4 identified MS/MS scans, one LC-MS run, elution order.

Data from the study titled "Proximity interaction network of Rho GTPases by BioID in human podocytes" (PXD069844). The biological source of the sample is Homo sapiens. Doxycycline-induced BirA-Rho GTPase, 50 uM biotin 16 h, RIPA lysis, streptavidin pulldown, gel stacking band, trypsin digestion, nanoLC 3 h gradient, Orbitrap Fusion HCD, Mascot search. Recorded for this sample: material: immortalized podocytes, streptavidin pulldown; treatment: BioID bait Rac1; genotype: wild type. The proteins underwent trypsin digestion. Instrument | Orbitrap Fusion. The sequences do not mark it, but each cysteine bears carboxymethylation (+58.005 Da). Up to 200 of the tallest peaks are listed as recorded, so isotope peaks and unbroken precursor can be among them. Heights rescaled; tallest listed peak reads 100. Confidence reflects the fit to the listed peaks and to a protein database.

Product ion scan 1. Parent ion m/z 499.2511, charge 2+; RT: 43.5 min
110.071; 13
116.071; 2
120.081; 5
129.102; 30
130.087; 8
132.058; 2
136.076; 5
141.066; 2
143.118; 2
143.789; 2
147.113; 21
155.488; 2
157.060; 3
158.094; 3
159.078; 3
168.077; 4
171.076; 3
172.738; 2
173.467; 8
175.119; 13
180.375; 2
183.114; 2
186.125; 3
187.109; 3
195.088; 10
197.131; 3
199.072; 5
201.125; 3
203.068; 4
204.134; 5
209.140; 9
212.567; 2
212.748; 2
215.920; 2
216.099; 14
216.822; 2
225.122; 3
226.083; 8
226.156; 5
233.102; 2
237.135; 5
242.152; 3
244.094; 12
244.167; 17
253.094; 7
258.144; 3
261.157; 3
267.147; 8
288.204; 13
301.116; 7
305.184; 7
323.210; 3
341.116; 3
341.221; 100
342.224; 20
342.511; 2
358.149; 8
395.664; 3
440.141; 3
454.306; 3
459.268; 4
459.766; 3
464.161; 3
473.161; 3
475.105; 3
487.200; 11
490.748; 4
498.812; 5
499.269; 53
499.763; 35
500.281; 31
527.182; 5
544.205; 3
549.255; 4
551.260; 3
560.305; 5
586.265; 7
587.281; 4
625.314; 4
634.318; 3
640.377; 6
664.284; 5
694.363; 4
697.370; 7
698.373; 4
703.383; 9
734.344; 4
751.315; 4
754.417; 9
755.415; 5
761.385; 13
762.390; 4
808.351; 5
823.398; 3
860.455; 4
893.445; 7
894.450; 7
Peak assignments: {"341.22": "y3", "129.10": "y1-H2O", "147.11": "y1", "342.22": "y3 iso1", "244.17": "y2", "216.10": "a2", "244.09": "b2", "754.42": "y7", "226.08": "b2-H2O", "130.09": "y1-NH3", "301.12": "internal-NDA", "640.38": "y6", "755.42": "y7 iso1", "226.16": "y2-H2O", "527.18": "b5-NH3", "490.75": "parent-NH3++", "341.12": "b3-NH3", "544.21": "b5", "473.16": "b4", "454.31": "y4", "323.21": "y3-H2O"}
First choice: NENDAIPPK (0.99)
Calculated mass: 996.4876 Da | Precursor error: +0.0 ppm | Backbone bonds with an ion: 7 of 8 | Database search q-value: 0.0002

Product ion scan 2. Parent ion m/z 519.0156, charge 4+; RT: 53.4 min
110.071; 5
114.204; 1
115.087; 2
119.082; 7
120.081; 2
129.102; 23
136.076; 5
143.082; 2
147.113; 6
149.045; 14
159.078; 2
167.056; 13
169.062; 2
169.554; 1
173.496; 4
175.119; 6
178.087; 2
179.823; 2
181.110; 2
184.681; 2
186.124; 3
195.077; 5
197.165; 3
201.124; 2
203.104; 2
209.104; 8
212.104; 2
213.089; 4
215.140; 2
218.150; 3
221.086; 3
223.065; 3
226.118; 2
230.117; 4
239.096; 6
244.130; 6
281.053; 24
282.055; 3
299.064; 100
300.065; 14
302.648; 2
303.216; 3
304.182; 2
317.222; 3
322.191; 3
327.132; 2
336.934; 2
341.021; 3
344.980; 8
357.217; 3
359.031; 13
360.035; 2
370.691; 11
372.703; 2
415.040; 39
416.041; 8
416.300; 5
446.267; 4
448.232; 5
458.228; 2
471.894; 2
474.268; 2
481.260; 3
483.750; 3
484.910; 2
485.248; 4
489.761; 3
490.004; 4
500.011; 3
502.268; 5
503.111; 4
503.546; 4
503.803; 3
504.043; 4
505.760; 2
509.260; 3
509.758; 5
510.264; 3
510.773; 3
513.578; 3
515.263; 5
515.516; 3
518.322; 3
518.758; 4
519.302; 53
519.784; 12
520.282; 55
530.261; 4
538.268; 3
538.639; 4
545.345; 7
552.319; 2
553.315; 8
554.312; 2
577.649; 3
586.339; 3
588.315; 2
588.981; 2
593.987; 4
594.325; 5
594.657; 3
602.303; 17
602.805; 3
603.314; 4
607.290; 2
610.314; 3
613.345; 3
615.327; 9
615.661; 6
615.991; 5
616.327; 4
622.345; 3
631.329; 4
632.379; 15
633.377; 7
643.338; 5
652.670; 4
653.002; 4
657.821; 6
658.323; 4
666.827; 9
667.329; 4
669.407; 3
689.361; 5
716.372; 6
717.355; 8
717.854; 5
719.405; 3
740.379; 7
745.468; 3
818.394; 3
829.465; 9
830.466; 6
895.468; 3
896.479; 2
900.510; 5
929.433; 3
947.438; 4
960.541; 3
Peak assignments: {"632.38": "y5", "615.33": "y15+++", "633.38": "y5 iso1", "545.35": "y4", "175.12": "y1", "615.66": "y15+++ iso1", "110.07": "immonium H", "615.99": "y15+++ iso2", "416.30": "y3", "616.33": "y15+++ iso3", "213.09": "b2-NH3", "230.12": "b2", "538.64": "y13+++", "613.35": "y10++", "745.47": "y6", "960.54": "y8", "303.22": "y2", "212.10": "b2-H2O", "327.13": "b3-H2O"}
First choice: TQDDLM(+15.99)KHQTNISELKR (0.90)
Calculated mass: 2072.0321 Da | Precursor error: +0.6 ppm | Backbone bonds with an ion: 10 of 16 | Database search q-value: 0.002
Likely interfering peptide: GKEGSALTEGAKEEGGEEVAK, charge 4, m/z 519.76; its peaks: y1 147.11, b2 186.12, y2 218.15, y3 317.22, y4 446.27, b6 530.26, y8 818.39, y9 947.44

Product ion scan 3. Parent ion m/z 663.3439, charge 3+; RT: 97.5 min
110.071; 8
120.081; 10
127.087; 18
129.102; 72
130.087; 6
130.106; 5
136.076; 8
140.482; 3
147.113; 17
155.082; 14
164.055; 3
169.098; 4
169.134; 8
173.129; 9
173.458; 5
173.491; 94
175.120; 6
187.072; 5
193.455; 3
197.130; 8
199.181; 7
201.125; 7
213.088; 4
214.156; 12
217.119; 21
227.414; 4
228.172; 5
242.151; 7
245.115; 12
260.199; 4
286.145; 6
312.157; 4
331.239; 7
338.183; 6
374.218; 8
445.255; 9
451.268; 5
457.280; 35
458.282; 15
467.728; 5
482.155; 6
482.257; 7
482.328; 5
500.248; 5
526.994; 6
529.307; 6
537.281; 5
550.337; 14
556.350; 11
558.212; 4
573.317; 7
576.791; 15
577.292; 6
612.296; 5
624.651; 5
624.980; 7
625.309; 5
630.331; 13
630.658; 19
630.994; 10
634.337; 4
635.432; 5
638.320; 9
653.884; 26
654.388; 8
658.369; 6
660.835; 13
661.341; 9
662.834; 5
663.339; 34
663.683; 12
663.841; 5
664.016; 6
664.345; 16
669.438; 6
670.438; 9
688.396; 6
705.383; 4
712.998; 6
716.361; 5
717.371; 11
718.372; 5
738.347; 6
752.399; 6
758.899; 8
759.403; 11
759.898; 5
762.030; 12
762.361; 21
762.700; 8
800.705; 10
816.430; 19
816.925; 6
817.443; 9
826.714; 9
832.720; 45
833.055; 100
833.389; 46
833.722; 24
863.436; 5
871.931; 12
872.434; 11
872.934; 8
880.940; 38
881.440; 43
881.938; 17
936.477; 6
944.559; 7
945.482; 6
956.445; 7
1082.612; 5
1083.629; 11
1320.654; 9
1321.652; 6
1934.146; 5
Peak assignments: {"129.10": "y1-H2O", "881.44": "y15++ iso1", "880.94": "y15++", "816.43": "y7", "147.11": "y1", "881.94": "y15++ iso2", "871.93": "y15-H2O++", "872.43": "y15-H2O++ iso1", "759.40": "y13++ iso1", "758.90": "y13++", "872.93": "y15-H2O++ iso2", "331.24": "y3", "944.56": "y8", "529.31": "y9++", "130.09": "y1-NH3", "936.48": "y16-NH3++", "688.40": "y6", "228.17": "b2", "130.11": "y1-H2O iso1", "260.20": "y2"}
First choice: VKEDSDEQIKQLEDALK (0.90)
Calculated mass: 1987.0110 Da | Precursor error: -0.5 ppm | Backbone bonds with an ion: 9 of 16 | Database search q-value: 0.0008

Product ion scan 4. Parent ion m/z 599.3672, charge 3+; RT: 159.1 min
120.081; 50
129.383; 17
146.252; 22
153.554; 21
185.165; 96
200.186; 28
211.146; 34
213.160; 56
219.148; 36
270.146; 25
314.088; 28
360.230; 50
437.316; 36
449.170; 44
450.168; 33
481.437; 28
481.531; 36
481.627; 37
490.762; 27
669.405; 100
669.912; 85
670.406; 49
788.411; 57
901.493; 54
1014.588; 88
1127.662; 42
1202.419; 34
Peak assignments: {"669.41": "y11++", "185.17": "a2", "1014.59": "y8", "669.91": "y11++ iso1", "788.41": "y6", "213.16": "b2", "901.49": "y7", "360.23": "b3", "120.08": "immonium F", "1127.66": "y9", "437.32": "internal-PLLL", "211.15": "internal-PL"}
First choice: LVFVPLLLLCNIKPR (0.99)
Calculated mass: 1795.0794 Da | Precursor error: +0.2 ppm | Backbone bonds with an ion: 7 of 14 | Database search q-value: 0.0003